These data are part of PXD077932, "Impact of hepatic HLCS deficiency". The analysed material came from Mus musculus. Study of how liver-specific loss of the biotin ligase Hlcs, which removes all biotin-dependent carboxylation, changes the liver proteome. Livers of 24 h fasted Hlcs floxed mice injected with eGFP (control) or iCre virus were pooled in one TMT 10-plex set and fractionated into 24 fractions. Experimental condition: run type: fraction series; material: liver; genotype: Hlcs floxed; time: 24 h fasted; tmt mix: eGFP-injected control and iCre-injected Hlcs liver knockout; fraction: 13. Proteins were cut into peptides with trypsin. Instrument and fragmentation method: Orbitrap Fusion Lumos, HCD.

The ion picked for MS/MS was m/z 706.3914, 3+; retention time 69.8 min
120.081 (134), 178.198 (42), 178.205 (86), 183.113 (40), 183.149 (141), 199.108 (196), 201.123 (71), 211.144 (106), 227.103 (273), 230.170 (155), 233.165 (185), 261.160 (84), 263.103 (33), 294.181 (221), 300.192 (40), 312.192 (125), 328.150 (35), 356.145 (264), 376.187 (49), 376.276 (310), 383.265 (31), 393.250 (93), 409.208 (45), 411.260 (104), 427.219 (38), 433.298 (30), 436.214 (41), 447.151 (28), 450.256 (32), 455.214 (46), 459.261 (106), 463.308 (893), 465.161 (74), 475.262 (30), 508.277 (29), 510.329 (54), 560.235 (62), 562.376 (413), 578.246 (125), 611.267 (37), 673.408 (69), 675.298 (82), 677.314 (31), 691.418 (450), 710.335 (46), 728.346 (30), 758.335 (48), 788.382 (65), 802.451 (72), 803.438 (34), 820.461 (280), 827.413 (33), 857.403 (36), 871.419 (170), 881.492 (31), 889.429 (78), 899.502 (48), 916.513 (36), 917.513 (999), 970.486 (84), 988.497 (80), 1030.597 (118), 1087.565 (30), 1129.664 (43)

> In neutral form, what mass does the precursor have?
Result 2116.152 Da; calc: (m/z − 1.00728) × 3.

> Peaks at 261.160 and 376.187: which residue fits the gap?
The residue matching the gap of 115.027 is aspartate (D), residue mass 115.027.

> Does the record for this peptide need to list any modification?
Yes, it has a TMT 6/10/11-plex tag on K17.

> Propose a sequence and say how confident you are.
{"LFDSDPITVVLPEEVSK[TMT6plex]": 0.99}

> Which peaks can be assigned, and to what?
120.081	imm. F
183.113	int(TV-H2O)
183.149	int(PI-CO)
199.108	int(PE-CO)
201.123	int(TV)
211.144	int(PI)
227.103	int(PE)
230.170	whole tag
233.165	a2
261.160	b2
263.103	int(FD)
294.181	int(PIT-H2O)
300.192	int(TVV)
312.192	int(PIT)
356.145	int(PEE)
376.187	b3
376.276	y1
411.260	int(PITV)
427.219	int(DPIT)
450.256	y6-H2O++
455.214	int(PEEV)
459.261	y6++
463.308	y2
465.161	int(FDSD)
510.329	int(PITVV)
560.235	b5-H2O
562.376	y3
578.246	b5
673.408	y4-H2O
675.298	b6
691.418	y4
788.382	b7
802.451	y5-H2O
803.438	y5-NH3
820.461	y5
871.419	b8-H2O
889.429	b8
899.502	y6-H2O
917.513	y6
970.486	b9-H2O
988.497	b9
1030.597	y7
1087.565	b10
1129.664	y8

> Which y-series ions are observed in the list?
y1, y2, y3, y4, y5, y6, y7 and y8.